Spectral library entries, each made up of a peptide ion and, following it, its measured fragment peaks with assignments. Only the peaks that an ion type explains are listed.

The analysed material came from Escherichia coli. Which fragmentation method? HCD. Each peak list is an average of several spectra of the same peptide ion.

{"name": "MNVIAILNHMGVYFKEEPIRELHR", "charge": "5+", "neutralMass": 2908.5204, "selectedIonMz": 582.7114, "mz": [218.097,229.066,246.093,284.199,327.205,328.135,345.161,460.778,525.301,538.307,539.627,589.821,635.339,653.869,681.024,719.039,727.404,756.734,794.429,808.937,818.108,855.805,858.472,886.982,952.504,1021.032,1078.054,1134.600], "intensity": [8,22,100,12,10,7,25,23,25,25,8,30,17,27,41,41,31,60,42,32,90,34,9,79,61,25,22,12], "assignment": ["a2+","b2-NH3+","b2+","internal-VIA","internal-NVI","b3-NH3+","b3+","y7++","y8++","internal-VYFK","y12+++","y9++","y15+++","y10++","y16+++","y17+++","y11++","y18+++","y19+++","y12++","y20+++","y21+++","y13++","y14++","y15++","y16++","y17++","y18++"]}
Probability correct: 0.99

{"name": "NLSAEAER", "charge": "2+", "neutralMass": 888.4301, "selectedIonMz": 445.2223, "mz": [102.056,112.088,158.093,175.120,200.140,211.108,228.135,287.136,358.172,375.200,504.243,575.280,644.304,662.312,775.397], "intensity": [4,5,7,32,74,5,16,4,4,15,10,22,5,100,3], "assignment": ["imm(E)","imm(R-NH3)","y1-NH3+","y1+","a2+","b2-NH3+","b2+","y2-NH3+","y3-NH3+","y3+","y4+","y5+","y6-H2O+","y6+","y7+"]}
Probability correct: 0.99

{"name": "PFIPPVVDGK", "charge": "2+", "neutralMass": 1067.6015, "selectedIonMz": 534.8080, "mz": [120.081,129.102,130.087,147.113,167.118,169.134,183.150,186.124,187.108,195.113,197.129,204.135,211.144,217.134,233.165,245.129,261.158,294.182,296.198,307.680,319.162,356.206,358.213,393.250,411.224,418.232,508.277,517.298,614.352,693.397,711.404,865.478], "intensity": [40,22,11,16,4,11,21,3,4,7,17,16,15,100,4,81,3,18,5,3,12,4,4,17,10,14,23,4,28,6,72,8], "assignment": ["imm(F)","y1-H2O+","y1-NH3+","y1+","internal-PP-CO","internal-PV-CO","internal-IP-CO","y2-H2O+","y2-NH3+","internal-PP","internal-PV","y2+","internal-IP","a2+","internal-FI-CO","b2+","internal-FI","internal-PPV","internal-PVV","y6++","y3+","y7++","b3+","internal-PPVV","internal-PVVD","y4+","internal-PPVVD","y5+","y6+","y7-H2O+","y7+","b8+"]}
Probability correct: 0.99

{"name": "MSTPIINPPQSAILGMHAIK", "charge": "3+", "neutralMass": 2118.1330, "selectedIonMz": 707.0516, "mz": [147.113,191.084,201.069,219.080,242.186,260.197,294.181,302.117,312.192,323.171,324.228,325.188,331.234,397.164,410.204,415.231,468.294,481.241,482.253,594.326,599.330,633.355,656.355,672.877,681.881,769.442,882.524,953.562,1040.594,1265.705,1362.756], "intensity": [26,9,24,8,4,19,12,34,8,17,17,7,10,16,9,10,17,11,8,11,8,16,52,7,100,63,24,12,24,26,34], "assignment": ["y1+","a2+","b2-H2O+","b2+","y2-H2O+","y2+","internal-TPI-H2O","b3-H2O+","internal-TPI","internal-PPQ","internal-PII","internal-INP","y3+","internal-GMHA","internal-PPQS","internal-ILGM","y4+","internal-PPQSA","internal-PPQSA isotope","internal-PPQSAI","y5+","y12++","y6+","y13-H2O++","y13++","y7+","y8+","y9+","y10+","y12+","y13+"]}
Probability correct: 0.99